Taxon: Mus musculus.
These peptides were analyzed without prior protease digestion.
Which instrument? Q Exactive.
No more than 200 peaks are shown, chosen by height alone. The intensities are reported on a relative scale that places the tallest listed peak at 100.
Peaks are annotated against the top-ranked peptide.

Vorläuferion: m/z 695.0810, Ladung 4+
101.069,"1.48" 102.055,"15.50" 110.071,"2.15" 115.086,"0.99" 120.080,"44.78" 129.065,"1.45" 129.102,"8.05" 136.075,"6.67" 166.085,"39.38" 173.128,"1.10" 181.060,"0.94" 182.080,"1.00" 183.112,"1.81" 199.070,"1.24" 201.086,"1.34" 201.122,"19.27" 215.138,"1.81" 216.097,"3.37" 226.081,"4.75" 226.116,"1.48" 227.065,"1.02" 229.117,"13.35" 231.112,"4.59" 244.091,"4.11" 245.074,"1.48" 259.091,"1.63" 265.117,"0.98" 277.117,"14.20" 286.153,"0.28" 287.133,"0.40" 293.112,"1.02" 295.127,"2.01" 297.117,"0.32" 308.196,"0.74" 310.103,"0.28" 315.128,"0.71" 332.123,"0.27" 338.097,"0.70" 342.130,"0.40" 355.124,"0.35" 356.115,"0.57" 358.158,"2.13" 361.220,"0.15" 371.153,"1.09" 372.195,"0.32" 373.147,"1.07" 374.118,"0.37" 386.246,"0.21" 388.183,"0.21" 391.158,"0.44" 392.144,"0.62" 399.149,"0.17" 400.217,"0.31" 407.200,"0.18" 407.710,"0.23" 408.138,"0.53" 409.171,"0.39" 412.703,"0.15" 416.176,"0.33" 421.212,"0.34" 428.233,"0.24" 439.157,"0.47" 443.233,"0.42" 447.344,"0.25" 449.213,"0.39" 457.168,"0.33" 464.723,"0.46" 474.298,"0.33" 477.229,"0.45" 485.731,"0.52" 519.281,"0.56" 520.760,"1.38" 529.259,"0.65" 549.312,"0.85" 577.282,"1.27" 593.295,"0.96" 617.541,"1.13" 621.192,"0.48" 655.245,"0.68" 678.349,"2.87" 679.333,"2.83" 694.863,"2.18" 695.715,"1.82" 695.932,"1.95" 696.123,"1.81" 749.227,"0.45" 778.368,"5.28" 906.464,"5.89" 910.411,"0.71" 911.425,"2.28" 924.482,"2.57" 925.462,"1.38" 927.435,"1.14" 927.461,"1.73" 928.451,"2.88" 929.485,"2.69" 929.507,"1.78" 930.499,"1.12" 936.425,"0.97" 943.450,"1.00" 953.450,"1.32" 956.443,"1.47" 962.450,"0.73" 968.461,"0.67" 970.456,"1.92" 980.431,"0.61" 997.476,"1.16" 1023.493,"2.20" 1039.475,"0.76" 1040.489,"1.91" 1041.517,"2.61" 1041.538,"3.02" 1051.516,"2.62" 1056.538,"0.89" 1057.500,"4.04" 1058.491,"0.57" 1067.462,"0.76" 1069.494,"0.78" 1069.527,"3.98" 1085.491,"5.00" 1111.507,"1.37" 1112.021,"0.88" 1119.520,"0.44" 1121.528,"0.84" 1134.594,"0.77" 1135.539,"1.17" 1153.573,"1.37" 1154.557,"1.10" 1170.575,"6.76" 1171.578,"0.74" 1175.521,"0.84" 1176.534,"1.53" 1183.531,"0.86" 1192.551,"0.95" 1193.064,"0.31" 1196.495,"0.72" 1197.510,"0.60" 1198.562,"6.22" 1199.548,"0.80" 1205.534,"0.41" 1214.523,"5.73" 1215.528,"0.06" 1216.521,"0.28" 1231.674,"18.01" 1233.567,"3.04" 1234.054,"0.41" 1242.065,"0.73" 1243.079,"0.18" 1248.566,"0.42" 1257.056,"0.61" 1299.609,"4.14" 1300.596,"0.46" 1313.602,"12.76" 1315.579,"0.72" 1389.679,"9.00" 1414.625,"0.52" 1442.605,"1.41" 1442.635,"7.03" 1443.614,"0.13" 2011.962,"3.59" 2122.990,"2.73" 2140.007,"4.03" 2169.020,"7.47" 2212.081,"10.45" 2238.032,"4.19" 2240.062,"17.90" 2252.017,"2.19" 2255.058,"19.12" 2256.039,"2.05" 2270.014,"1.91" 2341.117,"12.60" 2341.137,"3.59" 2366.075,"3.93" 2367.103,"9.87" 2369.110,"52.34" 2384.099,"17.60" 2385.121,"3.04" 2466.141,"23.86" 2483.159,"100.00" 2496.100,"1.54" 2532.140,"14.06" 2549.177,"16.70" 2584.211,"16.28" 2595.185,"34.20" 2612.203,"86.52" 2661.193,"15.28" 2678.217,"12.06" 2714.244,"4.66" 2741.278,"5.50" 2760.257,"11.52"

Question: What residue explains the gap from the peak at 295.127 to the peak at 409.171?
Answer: The spacing of 114.044 matches asparagine (N), whose residue mass is 114.043.

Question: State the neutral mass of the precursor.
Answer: In daltons, 2776.295, from (m/z − 1.00728) × 4.

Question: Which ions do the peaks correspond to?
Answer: 166.085 -> y1, 295.127 -> y2, 409.171 -> y3, 980.431 -> y8, 936.425 -> y15^2, 2549.177 -> y20, 2678.217 -> y21, 229.117 -> b2, 358.158 -> b3, 778.368 -> b6, 906.464 -> b7, 1069.527 -> b8, 1198.562 -> b9, 1313.602 -> b10, 1442.635 -> b11, 2240.062 -> b18, 2369.110 -> b19, 2483.159 -> b20, 2612.203 -> b21, 277.117 -> y2-H2O, 391.158 -> y3-H2O, 392.144 -> y3-NH3, 2532.140 -> y20-NH3, 2661.193 -> y21-NH3, 1051.516 -> b8-H2O, 2466.141 -> b20-NH3, 1233.567 -> b20-NH3^2, 2595.185 -> b21-NH3, 201.122 -> a2, 1170.575 -> a9, 2212.081 -> a18, 2341.117 -> a19, 2584.211 -> a21, 201.086 -> int. AE, 216.097 -> int. TN, 226.081 -> int. EN-H2O, 227.065 -> int. ED-H2O, 244.091 -> int. EN, 245.074 -> int. ED, 259.091 -> int. EE, 265.117 -> int. EY-CO, 287.133 -> int. TNA, 293.112 -> int. EY, 297.117 -> int. NAE-H2O, 315.128 -> int. NAE, 372.195 -> int. RTN, 374.118 -> int. EDE, 386.246 -> int. RTK, 408.138 -> int. YED, 416.176 -> int. TNAE, 443.233 -> int. RTNA, 449.213 -> int. EYR, 549.312 -> int. YRTK, 102.055 -> Imm-E, 120.080 -> Imm-F, 136.075 -> Imm-Y, 1171.578 -> a9 13C

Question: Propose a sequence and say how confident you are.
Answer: VEEYRTKYEDEINKRTNAENEF
Estimated confidence: 99%
Alternatives: none

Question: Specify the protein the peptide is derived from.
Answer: Keratin, type II cytoskeletal 1 (Krt1, P04104), residues 271 to 292.

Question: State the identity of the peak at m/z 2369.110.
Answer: m/z 2369.110: b19, the first 19 residues (VEEYRTKYEDEINKRTNAE), charge 1+.